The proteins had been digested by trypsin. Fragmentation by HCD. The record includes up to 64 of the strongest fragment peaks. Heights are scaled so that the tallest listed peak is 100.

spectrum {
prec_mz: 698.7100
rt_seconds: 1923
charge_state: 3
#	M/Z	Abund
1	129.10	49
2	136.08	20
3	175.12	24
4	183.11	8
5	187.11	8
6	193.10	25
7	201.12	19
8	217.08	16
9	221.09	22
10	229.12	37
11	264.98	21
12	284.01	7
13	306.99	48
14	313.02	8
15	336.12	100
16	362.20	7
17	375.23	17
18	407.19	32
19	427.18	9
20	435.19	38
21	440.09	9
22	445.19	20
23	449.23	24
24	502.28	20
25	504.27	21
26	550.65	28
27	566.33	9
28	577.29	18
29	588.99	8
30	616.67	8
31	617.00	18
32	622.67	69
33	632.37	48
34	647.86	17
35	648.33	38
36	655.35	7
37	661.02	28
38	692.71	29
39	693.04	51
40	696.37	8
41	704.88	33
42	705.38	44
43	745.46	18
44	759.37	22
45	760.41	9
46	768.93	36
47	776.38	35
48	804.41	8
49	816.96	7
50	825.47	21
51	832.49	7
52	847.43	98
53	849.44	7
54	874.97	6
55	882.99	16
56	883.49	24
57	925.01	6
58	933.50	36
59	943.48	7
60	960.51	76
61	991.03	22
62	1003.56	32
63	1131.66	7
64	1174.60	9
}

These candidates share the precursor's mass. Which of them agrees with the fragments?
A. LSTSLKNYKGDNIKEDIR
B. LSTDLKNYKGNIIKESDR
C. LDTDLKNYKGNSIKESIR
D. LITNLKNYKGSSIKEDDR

Final answer: C, LDTDLKNYKGNSIKESIR. Matches (b and y ions) = 5 for A, 4 for B, 20 for C and 3 for D.

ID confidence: 99%
Peak identities: 175.12: y(1), 375.23: y(3), 504.27: y(4), 632.37: y(5), 745.46: y(6), 832.49: y(7), 1003.56: y(9), 502.28: y(9)++, 1131.66: y(10), 566.33: y(10)++, 647.86: y(11)++, 704.88: y(12)++, 768.93: y(13)++, 825.47: y(14)++, 882.99: y(15)++, 588.99: y(15)+++, 933.50: y(16)++, 622.67: y(16)+++, 991.03: y(17)++, 661.02: y(17)+++, 229.12: b(2), 445.19: b(4), 960.51: b(17)++, 696.37: y(12)-NH3++, 760.41: y(13)-NH3++, 816.96: y(14)-NH3++, 925.01: y(16)-NH3++, 427.18: b(4)-H2O, 201.12: a(2), 692.71: precursor-H2O+++, 693.04: precursor-NH3+++, 217.08: int(DT), 136.08: immonium Y, 705.38: y(12)++ M+1, 883.49: y(15)++ M+1